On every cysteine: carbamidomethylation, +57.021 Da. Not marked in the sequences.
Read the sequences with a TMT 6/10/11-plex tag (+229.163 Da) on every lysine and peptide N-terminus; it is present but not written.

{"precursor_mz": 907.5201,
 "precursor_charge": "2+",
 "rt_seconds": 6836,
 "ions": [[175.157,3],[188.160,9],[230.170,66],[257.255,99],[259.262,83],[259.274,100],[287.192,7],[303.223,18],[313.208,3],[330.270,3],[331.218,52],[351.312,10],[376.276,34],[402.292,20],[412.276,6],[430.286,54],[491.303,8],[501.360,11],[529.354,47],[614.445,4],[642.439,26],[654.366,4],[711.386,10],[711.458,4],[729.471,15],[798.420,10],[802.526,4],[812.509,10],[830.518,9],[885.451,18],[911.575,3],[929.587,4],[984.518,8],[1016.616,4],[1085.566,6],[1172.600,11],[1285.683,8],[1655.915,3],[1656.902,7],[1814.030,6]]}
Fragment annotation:
376.28 y(1) +K
491.30 y(2) +D
654.37 y(3) +Y
711.39 y(4) +G
798.42 y(5) +S
885.45 y(6) +S
984.52 y(7) +V
1085.57 y(8) +T
1172.60 y(9) +S
1285.68 y(10) +L
331.22 b(1) +T
430.29 b(2) +V
529.35 b(3) +V
642.44 b(4) +L
729.47 b(5) +S
830.52 b(6) +T
929.59 b(7) +V
1016.62 b(8) +S
412.28 b(2)-H2O
711.46 b(5)-H2O
812.51 b(6)-H2O
911.58 b(7)-H2O
303.22 a(1)
402.29 a(2)
501.36 a(3)
614.45 a(4)
802.53 a(6)
1814.03 parent
230.17 tag ion
Sequence: TVVLSTVSSGYDK (99%)
Calculated monoisotopic mass: 1813.0239 Da
Explained intensity: 59%
Backbone bonds with an ion: 12 of 12
Observed mass: 1813.026 Da

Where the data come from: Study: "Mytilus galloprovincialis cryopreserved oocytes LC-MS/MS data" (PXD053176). The sample comes from Mytilus galloprovincialis. Sample conditions: material: oocytes; multiplexed conditions: seawater control, DMSO 1.5 M, ethylene glycol 1.5 M, each cryoprotectant with flash freezing or monitored slow freezing; fraction: 6. Enzyme used for proteolysis: trypsin. Note that the instrument was LTQ Orbitrap Elite.